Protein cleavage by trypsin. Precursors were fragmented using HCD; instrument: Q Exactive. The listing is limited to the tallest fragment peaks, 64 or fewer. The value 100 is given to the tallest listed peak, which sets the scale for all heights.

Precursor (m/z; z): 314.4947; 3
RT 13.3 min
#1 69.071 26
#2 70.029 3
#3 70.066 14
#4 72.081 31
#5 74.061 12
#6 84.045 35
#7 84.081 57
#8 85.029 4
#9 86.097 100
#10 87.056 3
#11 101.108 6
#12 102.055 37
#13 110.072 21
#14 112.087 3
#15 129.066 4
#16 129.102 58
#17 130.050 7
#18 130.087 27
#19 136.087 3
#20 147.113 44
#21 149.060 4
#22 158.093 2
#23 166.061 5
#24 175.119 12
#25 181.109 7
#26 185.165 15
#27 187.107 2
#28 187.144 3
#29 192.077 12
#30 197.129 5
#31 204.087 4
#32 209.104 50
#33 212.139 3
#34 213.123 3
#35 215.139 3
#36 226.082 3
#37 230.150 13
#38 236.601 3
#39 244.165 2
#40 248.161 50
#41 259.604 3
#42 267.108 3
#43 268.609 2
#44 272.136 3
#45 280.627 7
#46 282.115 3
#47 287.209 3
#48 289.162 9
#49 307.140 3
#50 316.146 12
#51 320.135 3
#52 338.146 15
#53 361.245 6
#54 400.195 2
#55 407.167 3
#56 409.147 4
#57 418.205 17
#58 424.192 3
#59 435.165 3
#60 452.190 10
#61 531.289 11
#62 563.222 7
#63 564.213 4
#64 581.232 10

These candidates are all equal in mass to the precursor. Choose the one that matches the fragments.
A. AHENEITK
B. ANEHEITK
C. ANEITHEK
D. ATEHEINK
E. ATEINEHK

AHENEITK, candidate A.

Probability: 0.99
Peak labels:
y1^2: 74.061
imm. E-H2O: 84.045
imm. K-NH3: 84.081
imm. L/I: 86.097
imm. N: 87.056
imm. K: 101.108
imm. E: 102.055
imm. H: 110.072
y1-H2O: 129.102
y1-NH3: 130.087
y1: 147.113
a2: 181.109
internal-IT-CO: 187.144
internal-IT-H2O: 197.129
b2: 209.104
internal-IT: 215.139
y2-H2O: 230.150
y2: 248.161
internal-HE: 267.108
b5-H2O^2: 282.115
b3-H2O: 320.135
b3: 338.146
y3: 361.245
a4: 424.192
b4-NH3: 435.165
b4: 452.190
b5-H2O: 563.222
b5: 581.232